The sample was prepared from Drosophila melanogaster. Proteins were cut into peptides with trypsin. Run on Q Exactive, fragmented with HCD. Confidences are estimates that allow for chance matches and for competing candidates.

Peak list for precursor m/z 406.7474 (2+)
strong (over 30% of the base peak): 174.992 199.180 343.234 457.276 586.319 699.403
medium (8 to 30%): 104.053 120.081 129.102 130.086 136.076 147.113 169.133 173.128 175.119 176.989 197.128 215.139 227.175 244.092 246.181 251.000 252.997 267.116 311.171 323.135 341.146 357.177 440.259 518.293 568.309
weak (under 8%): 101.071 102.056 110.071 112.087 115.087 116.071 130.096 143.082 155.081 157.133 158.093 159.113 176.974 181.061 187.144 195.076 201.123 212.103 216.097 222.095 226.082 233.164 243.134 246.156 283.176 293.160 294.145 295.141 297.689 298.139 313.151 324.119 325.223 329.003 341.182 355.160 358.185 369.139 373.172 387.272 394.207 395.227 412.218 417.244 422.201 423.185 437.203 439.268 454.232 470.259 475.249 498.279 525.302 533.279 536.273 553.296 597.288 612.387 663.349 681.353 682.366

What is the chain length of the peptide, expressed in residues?
Length: 7 residues.

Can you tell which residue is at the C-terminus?
Lysine, written K.

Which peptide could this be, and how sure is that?
1. LLENPVK 99%

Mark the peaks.
a2 at 199.180; y3 at 343.234; y5 at 586.319; y6 at 699.403; y4 at 457.276; y1 at 147.113; internal EN at 244.092; internal PV-CO at 169.133; y5-H2O at 568.309; b2 at 227.175; y1-H2O at 129.102; internal PV at 197.128; internal ENP at 341.146; y1-NH3 at 130.086; internal LEN at 357.177; internal ENP-H2O at 323.135; internal LE-CO at 215.139; internal NPV at 311.171; y2 at 246.181; internal LE at 243.134; internal NP at 212.103; internal EN-H2O at 226.082; y3-H2O at 325.223; internal LENP at 454.232; y4-H2O at 439.268; imm E at 102.056; internal EN-CO at 216.097; b4 at 470.259

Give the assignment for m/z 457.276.
The ion y4 accounts for m/z 457.276: the last 4 residues (NPVK), charge 1+.

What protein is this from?
Cwc25 (Cwc25, Q9VQF5), residues 171 to 177.